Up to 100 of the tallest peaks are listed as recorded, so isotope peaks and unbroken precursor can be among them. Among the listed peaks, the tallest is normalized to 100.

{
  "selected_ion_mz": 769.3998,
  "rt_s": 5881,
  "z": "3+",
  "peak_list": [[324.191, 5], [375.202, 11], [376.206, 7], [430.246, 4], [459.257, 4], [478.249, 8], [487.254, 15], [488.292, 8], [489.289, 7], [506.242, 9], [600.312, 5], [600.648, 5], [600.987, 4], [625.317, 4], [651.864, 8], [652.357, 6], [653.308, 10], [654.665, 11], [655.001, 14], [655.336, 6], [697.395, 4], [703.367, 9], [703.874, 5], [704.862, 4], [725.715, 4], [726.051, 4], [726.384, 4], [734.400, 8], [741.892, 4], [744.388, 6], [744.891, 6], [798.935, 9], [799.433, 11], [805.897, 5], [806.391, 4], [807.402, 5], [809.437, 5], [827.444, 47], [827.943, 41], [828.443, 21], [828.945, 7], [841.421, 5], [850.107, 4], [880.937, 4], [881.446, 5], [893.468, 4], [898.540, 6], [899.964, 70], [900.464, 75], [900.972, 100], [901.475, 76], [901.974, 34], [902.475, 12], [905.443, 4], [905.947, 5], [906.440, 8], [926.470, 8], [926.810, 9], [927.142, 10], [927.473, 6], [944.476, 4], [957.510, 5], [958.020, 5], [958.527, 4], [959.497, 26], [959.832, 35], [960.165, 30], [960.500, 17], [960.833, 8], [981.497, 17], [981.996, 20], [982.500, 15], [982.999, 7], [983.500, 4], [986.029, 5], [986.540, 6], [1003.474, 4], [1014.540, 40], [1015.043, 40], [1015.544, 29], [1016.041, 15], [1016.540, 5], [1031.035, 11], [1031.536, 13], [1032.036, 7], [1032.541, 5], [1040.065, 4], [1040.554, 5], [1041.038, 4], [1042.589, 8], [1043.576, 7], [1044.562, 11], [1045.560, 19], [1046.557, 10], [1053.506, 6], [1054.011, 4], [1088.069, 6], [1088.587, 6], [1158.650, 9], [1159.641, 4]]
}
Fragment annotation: 798.935 (y14^2+), 827.444 (y15^2+ +G), 900.972 (y16^2+ +F), 957.510 (y17^2+ +L), 986.029 (y18^2+ +G), 1014.540 (y19^2+ +G), 1088.069 (y20^2+ +F), 725.715 (y20^3+), 506.242 (b5), 653.308 (b6 +F), 478.249 (a5), 625.317 (a6), 375.202 (int(FGGL)), 726.051 (y20^3+ iso1), 726.384 (y20^3+ iso2), 799.433 (y14^2+ iso1), 827.943 (y15^2+ iso1), 828.443 (y15^2+ iso2), 828.945 (y15^2+ iso3), 901.475 (y16^2+ iso1), 901.974 (y16^2+ iso2), 902.475 (y16^2+ iso3), 958.020 (y17^2+ iso1), 958.527 (y17^2+ iso2), 1015.043 (y19^2+ iso1), 1015.544 (y19^2+ iso2), 1016.041 (y19^2+ iso3)
Top candidate: MFGGLFGGGDIEILPQELKER (confidence 90%)
Chemical formula: C104H164N26O31S
Calculated mass: 2305.1777 Da
Error: -0.0 ppm
Matched intensity: 43%
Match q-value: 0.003
Precursor neutral mass: 2305.178 Da

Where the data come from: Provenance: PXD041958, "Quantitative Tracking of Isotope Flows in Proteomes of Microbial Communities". Sample conditions: organism: acid mine drainage microbial community; material: biofilm; time: time point 0; setting: laboratory bioreactor, 40 °C, aerobic. The proteins were cleaved with trypsin. Instrument: LTQ Orbitrap Velos, CID.